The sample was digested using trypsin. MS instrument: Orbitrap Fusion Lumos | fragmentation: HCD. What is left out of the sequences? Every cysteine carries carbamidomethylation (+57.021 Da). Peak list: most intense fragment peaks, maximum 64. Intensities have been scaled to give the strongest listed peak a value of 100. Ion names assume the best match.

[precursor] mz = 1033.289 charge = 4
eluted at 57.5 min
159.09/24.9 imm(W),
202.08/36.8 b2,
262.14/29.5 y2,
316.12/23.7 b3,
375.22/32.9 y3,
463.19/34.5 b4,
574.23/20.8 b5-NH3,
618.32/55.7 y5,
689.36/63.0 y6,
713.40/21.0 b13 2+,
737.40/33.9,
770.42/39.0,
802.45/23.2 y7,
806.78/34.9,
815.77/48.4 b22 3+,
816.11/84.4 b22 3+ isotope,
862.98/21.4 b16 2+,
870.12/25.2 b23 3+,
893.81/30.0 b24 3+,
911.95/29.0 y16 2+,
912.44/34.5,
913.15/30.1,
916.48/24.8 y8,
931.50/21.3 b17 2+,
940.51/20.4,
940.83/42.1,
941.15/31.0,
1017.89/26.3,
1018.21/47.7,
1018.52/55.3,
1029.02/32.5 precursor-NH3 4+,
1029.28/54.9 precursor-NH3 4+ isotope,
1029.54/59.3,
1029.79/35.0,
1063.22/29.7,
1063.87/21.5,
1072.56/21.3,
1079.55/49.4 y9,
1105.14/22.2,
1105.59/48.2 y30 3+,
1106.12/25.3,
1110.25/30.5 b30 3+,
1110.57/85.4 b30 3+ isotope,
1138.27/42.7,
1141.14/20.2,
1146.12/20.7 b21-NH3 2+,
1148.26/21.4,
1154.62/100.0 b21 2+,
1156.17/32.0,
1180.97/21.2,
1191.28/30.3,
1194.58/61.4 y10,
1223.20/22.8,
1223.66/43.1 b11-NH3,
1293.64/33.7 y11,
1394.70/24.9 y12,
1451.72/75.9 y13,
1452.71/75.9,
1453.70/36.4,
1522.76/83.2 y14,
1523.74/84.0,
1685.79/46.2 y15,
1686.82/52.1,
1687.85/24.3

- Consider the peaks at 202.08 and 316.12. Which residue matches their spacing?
  Difference 114.04, in line with asparagine (N) (residue mass 114.04).

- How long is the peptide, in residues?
  37 residues.

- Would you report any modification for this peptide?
  No.

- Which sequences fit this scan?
  SNNFQKPKPAKGKVEAHFSLVHYAGTVDYNIAGWLDK [99%]

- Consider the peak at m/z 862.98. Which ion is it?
  At m/z 862.98: b16 2+, corresponding to the first 16 residues (SNNFQKPKPAKGKVEA), charge 2+.

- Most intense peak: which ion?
  At m/z 1154.62 the ion is b21 2+, which denotes the first 21 residues (SNNFQKPKPAKGKVEAHFSLV), charge 2+.